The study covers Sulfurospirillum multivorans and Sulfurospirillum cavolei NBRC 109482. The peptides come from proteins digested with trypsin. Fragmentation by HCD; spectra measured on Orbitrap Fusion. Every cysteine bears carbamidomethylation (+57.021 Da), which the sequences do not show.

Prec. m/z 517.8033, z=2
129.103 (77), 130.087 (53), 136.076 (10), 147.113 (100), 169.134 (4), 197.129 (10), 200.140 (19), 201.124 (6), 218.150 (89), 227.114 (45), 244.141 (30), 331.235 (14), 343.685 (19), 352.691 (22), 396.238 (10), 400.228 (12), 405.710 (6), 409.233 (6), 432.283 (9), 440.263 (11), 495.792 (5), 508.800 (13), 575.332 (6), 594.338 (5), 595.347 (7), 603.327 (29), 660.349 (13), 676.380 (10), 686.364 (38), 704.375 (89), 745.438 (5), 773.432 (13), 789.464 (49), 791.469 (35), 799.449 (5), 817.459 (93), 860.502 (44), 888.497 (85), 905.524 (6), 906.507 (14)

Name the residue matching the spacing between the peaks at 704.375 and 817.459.
Peak-to-peak difference 113.084; matches leucine or isoleucine (L/I), residue mass 113.084.

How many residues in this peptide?
Number of residues: 9.

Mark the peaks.
y1-H2O at 129.103, y1-NH3 at 130.087, imm(Y) at 136.076, y1 at 147.113, int PV-CO at 169.134, int PV at 197.129, y2-H2O at 200.140, y2-NH3 at 201.124, y2 at 218.150, b2-NH3 at 227.114, b2 at 244.141, y3 at 331.235, b6-H2O(2+) at 343.685, b6(2+) at 352.691, y7(2+) at 396.238, b7-H2O(2+) at 400.228, b7(2+) at 409.233, y4 at 432.283, b4 at 440.263, precursor-H2O(2+) at 508.800, a5 at 575.332, y5 at 595.347, b5 at 603.327, a6 at 676.380, b6-H2O at 686.364, b6 at 704.375, a7 at 789.464, y7 at 791.469, b7-H2O at 799.449, b7 at 817.459, a8 at 860.502, b8 at 888.497

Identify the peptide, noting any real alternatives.
SRPVYTLAK - 99%